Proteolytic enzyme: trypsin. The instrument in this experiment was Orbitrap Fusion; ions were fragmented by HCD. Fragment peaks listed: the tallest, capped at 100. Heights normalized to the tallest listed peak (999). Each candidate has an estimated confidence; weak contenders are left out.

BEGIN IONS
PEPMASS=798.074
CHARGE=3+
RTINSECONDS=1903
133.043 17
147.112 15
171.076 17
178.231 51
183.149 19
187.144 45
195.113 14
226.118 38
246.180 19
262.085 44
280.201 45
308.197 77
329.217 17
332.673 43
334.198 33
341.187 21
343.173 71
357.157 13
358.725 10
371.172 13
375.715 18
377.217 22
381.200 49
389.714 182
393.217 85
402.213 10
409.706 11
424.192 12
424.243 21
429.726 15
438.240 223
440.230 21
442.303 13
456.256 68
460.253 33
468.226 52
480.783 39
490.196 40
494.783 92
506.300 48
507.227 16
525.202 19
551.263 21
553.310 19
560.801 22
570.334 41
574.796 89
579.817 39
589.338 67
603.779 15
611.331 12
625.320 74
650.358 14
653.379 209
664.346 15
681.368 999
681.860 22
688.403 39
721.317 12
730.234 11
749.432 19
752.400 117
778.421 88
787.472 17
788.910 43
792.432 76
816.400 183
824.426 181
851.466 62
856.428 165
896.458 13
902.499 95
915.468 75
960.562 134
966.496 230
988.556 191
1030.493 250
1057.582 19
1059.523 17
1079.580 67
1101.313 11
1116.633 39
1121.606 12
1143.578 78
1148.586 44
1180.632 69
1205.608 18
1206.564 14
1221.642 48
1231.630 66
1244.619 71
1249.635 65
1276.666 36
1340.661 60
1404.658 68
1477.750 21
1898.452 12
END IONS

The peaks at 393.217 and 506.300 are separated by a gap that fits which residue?
Observed 113.083, residue mass 113.084, matched to leucine or isoleucine (L/I).

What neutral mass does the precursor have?
The expression (m/z − 1.00728) × 3 evaluates to 2391.200 Da.

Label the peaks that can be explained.
681.368: b6 | 1030.493: y8 | 966.496: y8-CH4SO | 438.240: b8²⁺ | 988.556: b9 | 816.400: y6 | 389.714: b7²⁺ | 824.426: y14-CH4SO²⁺ | 856.428: y14²⁺ | 960.562: a9 | 752.400: y6-CH4SO | 494.783: b9²⁺ | 574.796: b10²⁺ | 778.421: b7 | 393.217: y3 | 1143.578: y9 | 308.197: int. PPI | 915.468: y7 | 625.320: b11²⁺ | 343.173: b3 | 1244.619: y10 | 1180.632: y10-CH4SO | 456.256: b4 | 1404.658: y11 | 1079.580: y9-CH4SO | 589.338: y5-CH4SO | 1231.630: b11-H2O | 1249.635: b11 | 851.466: y7-CH4SO | 1340.661: y11-CH4SO | 468.226: int. PPIC[Carbamidomethyl] | 381.200: b7-NH3²⁺ | 506.300: y4 | 1221.642: a11 | 262.085: int. C[Carbamidomethyl]T | 1148.586: b10 | 332.673: b6-NH3²⁺ | 788.910: b14²⁺ | 490.196: int. C[Carbamidomethyl]TID | 226.118: int. PQ | 681.860: b12²⁺ | 341.187: b6²⁺ | 1477.750: b13 | 553.310: b5 | 246.180: y2 | 525.202: int. DVYM[Oxidation] | 133.043: immonium C(cam) | 329.217: y3-CH4SO | 507.227: int. M[Oxidation]IM[Oxidation]V | 147.112: y1 | 664.346: b6-NH3 | 429.726: b8-NH3²⁺ | 195.113: int. PP | 442.303: y4-CH4SO | 371.172: int. PIC[Carbamidomethyl] | 424.192: int. YM[Oxidation]I

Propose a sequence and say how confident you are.
- GERLPQPPIC[Carbamidomethyl]TIDVYM[Oxidation]IM[Oxidation]VK: 99%

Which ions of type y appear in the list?
y1, y2, y3, y4, y6, y7, y8, y9, y10, y11 and y14.